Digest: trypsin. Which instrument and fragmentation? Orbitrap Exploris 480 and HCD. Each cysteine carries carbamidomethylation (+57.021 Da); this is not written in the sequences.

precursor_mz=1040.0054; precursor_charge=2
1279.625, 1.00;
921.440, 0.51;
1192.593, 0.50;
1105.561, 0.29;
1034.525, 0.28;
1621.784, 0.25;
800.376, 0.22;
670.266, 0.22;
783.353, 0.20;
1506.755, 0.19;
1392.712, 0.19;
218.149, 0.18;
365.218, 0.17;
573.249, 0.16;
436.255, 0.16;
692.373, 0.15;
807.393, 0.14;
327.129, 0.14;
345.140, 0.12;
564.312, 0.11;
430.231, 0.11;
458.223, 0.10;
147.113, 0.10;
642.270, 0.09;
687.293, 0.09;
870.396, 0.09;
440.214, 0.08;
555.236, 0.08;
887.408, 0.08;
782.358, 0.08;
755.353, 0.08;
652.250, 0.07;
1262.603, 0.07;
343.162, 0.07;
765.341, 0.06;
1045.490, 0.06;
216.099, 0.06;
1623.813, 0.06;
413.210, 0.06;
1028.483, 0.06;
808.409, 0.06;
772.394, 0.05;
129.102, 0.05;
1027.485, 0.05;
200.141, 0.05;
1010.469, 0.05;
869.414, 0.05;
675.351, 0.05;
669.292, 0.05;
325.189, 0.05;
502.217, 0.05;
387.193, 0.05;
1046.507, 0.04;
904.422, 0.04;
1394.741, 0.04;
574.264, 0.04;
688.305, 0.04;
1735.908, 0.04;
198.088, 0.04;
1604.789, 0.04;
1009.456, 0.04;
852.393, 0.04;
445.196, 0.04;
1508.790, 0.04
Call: AGSELDNLSSAINDQQAFAK, high, 99%
Elemental formula: C87H139N25O34
Monoisotopic mass: 2077.9916 Da
Precursor error: +2.2 ppm
Matched intensity: 80%
Observed mass: 2077.996 Da
Peak assignments: 147.113 (y1); 218.149 (y2); 365.218 (y3); 436.255 (y4); 564.312 (y5); 692.373 (y6); 807.393 (y7); 921.440 (y8); 1034.525 (y9); 1105.561 (y10); 1192.593 (y11); 1279.625 (y12); 1392.712 (y13); 1506.755 (y14); 1621.784 (y15); 216.099 (b3); 345.140 (b4); 458.223 (b5); 573.249 (b6); 687.293 (b7); 800.376 (b8); 887.408 (b9); 129.102 (y1-H2O); 200.141 (y2-H2O); 675.351 (y6-NH3); 904.422 (y8-NH3); 1262.603 (y12-NH3); 198.088 (b3-H2O); 327.129 (b4-H2O); 440.214 (b5-H2O); 555.236 (b6-H2O); 670.266 (b7-NH3); 783.353 (b8-NH3); 430.231 (a5); 343.162 (int(LDN))